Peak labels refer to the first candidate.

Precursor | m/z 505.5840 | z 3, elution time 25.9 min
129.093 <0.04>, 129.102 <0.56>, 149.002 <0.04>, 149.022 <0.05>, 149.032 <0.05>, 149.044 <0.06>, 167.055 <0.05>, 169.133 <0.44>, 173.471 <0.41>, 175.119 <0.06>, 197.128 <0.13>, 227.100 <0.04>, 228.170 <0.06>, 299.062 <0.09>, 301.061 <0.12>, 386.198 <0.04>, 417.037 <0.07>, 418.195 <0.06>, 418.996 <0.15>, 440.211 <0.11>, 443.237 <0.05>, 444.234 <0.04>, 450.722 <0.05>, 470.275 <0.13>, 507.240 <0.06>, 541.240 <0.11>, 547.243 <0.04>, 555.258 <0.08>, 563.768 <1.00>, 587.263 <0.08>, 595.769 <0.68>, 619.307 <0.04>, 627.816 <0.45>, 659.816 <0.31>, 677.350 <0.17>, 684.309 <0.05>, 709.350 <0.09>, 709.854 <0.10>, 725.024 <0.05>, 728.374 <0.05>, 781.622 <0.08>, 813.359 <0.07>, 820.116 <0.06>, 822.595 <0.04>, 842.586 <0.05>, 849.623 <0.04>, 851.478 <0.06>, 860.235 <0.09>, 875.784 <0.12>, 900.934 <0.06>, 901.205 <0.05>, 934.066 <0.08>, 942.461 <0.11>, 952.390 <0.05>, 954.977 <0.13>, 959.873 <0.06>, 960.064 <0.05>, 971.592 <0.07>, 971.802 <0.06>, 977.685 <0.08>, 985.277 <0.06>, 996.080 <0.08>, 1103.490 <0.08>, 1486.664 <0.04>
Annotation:
y1: 175.12
y4: 507.24
y7^2: 418.20
y9^2: 547.24
y10^2: 595.77
y11^2: 659.82
y11^3: 440.21
y12^2: 709.35
b2: 197.13
y4-CH4SO: 443.24
y7-CH4SO^2: 386.20
y10-CH4SO^2: 563.77
y10-NH3^2: 587.26
y11-CH4SO^2: 627.82
y12-CH4SO^2: 677.35
a2: 169.13
y12^2 iso1: 709.85
Leading candidate: PVKPEEGRDM[Oxidation]ANR (confident, 99%)
Mods: oxidation on M10
Monoisotopic mass: 1513.7307 Da
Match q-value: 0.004
Species: Homo sapiens

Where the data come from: Sample origin: Homo sapiens. The sample: material: immortalized podocytes, streptavidin pulldown. Protease used: trypsin. The instrument used was Orbitrap Fusion.